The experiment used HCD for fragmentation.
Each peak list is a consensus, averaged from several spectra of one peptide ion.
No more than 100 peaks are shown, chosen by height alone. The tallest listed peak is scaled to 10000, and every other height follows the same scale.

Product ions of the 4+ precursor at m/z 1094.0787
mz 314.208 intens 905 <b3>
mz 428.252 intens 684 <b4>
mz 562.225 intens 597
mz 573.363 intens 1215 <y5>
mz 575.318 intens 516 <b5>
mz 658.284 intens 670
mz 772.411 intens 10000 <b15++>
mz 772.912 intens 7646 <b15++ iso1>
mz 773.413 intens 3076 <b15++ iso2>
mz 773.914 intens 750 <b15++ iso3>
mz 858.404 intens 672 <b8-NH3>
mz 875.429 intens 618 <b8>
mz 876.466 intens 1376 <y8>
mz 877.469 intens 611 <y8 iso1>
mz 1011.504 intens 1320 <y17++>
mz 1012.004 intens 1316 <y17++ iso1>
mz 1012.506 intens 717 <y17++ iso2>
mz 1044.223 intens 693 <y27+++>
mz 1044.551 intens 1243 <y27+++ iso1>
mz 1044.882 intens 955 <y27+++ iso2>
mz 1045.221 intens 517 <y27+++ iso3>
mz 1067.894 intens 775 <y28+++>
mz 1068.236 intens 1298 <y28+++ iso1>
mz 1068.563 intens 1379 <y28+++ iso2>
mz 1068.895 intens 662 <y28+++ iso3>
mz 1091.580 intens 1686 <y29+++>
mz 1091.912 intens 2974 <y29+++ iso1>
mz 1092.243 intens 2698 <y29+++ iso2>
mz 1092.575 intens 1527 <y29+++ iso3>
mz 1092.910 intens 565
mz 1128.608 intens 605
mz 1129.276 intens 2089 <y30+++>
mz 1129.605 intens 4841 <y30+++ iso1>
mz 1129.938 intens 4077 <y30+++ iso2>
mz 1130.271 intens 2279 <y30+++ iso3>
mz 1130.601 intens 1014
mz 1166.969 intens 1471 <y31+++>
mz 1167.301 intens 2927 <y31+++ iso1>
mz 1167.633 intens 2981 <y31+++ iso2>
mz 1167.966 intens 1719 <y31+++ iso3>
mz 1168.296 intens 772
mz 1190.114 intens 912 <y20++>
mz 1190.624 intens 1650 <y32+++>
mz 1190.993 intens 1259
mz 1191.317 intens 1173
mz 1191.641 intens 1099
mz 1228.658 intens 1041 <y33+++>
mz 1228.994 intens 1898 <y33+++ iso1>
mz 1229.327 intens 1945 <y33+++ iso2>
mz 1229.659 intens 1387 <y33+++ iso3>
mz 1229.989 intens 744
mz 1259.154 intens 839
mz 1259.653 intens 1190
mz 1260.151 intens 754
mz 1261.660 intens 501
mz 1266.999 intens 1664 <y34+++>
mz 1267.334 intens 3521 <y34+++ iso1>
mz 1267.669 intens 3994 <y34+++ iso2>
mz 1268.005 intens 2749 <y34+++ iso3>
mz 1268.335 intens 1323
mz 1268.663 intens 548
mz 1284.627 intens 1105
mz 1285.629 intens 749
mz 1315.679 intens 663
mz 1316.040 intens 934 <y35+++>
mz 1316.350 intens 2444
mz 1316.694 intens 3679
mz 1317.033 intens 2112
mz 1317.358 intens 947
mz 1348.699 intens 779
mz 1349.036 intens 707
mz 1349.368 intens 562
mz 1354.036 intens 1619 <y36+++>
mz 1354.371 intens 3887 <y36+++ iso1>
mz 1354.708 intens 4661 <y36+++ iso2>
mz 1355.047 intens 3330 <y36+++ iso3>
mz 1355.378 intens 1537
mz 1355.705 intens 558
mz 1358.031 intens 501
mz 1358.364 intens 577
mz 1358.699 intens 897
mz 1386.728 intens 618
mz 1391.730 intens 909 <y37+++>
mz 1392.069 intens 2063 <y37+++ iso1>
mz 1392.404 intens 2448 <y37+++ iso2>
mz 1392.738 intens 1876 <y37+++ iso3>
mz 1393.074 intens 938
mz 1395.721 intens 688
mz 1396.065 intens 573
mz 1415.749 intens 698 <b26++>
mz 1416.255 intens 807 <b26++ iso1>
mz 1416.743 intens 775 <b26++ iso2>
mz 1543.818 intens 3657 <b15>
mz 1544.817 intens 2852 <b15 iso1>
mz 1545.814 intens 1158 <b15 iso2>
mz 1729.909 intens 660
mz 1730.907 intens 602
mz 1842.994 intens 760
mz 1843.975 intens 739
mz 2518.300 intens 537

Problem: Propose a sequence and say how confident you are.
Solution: TVINFDNAIIAAGSRPIQLPFIPHEDPRIWDSTDALELK [almost certain]

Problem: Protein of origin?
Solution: Dihydrolipoyl dehydrogenase (lpdA, P0A9P0), residues 134 to 172.